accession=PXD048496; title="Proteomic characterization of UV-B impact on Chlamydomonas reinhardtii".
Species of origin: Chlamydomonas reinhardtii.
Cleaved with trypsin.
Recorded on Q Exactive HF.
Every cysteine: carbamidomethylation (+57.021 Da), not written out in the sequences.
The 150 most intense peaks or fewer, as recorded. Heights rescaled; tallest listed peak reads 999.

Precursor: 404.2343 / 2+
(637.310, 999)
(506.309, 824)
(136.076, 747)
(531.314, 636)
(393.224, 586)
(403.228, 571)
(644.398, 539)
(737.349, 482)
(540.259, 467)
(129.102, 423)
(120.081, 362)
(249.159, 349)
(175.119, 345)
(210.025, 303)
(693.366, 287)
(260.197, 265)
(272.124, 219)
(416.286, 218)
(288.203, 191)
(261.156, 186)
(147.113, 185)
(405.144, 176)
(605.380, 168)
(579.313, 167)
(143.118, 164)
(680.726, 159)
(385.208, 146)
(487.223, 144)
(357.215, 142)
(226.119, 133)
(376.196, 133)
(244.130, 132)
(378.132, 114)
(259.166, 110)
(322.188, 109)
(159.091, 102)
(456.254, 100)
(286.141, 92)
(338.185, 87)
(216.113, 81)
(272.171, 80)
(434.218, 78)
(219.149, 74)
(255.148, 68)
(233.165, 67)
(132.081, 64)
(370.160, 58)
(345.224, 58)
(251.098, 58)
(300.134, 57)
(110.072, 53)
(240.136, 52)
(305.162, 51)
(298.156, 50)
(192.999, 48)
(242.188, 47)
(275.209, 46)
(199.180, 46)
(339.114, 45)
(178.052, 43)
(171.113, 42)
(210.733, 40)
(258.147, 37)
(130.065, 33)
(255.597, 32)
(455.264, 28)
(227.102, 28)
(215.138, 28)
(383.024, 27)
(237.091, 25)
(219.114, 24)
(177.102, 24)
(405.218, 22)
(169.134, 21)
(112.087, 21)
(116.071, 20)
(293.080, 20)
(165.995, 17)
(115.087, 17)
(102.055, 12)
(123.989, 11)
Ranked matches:
* YLDGVIK	fairly high, 95%
Theoretical neutral mass: 806.4538 Da | Explained intensity: 29% | Backbone bonds with an ion: 5 of 6 | Source protein: Phosphofructokinase domain-containing protein (CHLRE_12g553250v5, A8IYM0) | Organism: Chlamydomonas reinhardtii | Precursor neutral mass: 806.454 Da | Residues the ladder does not order: G4-V5
Annotation:
129.102 → y1-H2O
136.076 → immonium Y
147.113 → y1
242.188 → y2-H2O
249.159 → a2
260.197 → y2
272.124 → internal-DGV
286.141 → internal-LDG
385.208 → internal-LDGV
416.286 → y4
531.314 → y5
644.398 → y6